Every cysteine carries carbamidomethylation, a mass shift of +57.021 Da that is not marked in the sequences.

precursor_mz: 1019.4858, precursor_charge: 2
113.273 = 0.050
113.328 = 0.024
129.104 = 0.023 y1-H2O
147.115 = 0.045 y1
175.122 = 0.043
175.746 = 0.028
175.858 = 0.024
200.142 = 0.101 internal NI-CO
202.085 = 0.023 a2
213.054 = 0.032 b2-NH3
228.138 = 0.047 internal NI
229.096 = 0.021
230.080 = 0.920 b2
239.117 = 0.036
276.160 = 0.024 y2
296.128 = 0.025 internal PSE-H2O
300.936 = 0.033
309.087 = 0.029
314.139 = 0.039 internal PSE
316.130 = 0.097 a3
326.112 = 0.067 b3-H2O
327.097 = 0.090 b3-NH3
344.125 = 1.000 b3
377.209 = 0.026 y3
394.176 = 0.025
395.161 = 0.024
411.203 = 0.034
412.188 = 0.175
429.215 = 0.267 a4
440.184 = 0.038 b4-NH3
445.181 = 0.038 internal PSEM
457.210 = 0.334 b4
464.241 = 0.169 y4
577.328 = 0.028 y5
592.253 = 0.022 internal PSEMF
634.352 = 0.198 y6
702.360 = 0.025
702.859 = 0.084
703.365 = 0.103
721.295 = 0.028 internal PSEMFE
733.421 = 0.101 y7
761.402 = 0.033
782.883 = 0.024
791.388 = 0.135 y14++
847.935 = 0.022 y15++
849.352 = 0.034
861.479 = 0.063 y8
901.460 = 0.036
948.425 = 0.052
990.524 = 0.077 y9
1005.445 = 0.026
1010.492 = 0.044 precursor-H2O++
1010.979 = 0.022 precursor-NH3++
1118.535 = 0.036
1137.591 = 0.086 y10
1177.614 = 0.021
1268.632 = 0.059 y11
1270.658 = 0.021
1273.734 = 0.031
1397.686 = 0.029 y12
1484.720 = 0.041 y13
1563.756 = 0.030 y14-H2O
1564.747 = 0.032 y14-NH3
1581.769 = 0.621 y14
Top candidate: NDNIPSEMFEQVGISTEK - 99%
Mods: none
Chemical formula: C86H136N22O33S
Monoisotopic mass: 2036.9361 Da
Explained intensity: 82%
Cleavages seen: 16 of 17
Taxon: Brochothrix thermosphacta
Precursor neutral mass: 2036.957 Da

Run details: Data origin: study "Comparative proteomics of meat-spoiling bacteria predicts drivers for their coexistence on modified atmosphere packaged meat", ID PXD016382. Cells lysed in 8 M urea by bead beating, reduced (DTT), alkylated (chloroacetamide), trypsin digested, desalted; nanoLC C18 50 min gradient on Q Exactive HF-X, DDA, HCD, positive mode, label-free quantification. Conditions of this sample: material: bacterial cells; medium: meat simulation medium; time: exponential growth phase. The protease used was trypsin. The measurements used Q Exactive HF-X as the mass spectrometer and HCD for fragmentation.